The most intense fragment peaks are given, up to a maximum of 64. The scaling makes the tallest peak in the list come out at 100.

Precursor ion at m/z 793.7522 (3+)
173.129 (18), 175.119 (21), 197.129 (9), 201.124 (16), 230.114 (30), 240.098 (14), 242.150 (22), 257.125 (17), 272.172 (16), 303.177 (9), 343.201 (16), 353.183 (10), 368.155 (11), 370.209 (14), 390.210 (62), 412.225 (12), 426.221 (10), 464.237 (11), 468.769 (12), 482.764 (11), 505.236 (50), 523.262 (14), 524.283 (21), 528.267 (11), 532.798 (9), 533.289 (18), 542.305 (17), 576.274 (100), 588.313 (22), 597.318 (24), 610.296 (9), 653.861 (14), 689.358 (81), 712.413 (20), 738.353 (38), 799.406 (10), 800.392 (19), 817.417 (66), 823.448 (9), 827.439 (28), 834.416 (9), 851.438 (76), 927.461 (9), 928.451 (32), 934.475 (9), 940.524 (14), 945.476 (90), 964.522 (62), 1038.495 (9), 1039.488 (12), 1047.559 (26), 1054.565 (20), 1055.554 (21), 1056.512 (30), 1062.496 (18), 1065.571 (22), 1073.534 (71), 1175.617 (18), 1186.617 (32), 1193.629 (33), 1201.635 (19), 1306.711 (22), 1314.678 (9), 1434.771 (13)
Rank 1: ISNAHSQLLTQLQQQLADSQR, secure, 99%
Chemical formula: C99H167N33O35; Monoisotopic mass: 2378.2302 Da; Precursor error: +1.9 ppm; Taxon: Photorhabdus laumondii; Precursor neutral mass: 2378.235 Da
Interpreted peaks: a(2) at 173.13; y(1) at 175.12; b(2) at 201.12; internal TQ at 230.11; internal QL at 242.15; internal QQ at 257.13; y(2) at 303.18; internal LTQ at 343.20; internal QLQ at 370.21; y(3) at 390.21; b(8)^2+ at 426.22; y(8)-H2O^2+ at 464.24; b(9)^2+ at 482.76; y(4) at 505.24; b(5) at 523.26; b(10)-H2O^2+ at 524.28; y(9)-H2O^2+ at 528.27; b(10)^2+ at 533.29; y(5) at 576.27; b(11)-H2O^2+ at 588.31; b(11)^2+ at 597.32; b(6) at 610.30; b(12)^2+ at 653.86; y(6) at 689.36; b(7) at 738.35; y(7)-H2O at 799.41; y(7)-NH3 at 800.39; y(7) at 817.42; a(8) at 823.45; b(8)-NH3 at 834.42; b(8) at 851.44; y(8)-H2O at 927.46; y(8)-NH3 at 928.45; y(8) at 945.48; b(9) at 964.52; b(10)-H2O at 1047.56; y(9)-NH3 at 1056.51; b(10) at 1065.57; y(9) at 1073.53; b(11)-H2O at 1175.62; y(10) at 1186.62; b(11) at 1193.63; b(12) at 1306.71; y(11) at 1314.68; b(13) at 1434.77

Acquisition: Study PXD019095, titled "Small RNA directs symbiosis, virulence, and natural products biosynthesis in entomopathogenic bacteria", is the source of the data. The sample comes from Photorhabdus laumondii. The proteins had been digested by trypsin. Note that the instrument was Q Exactive.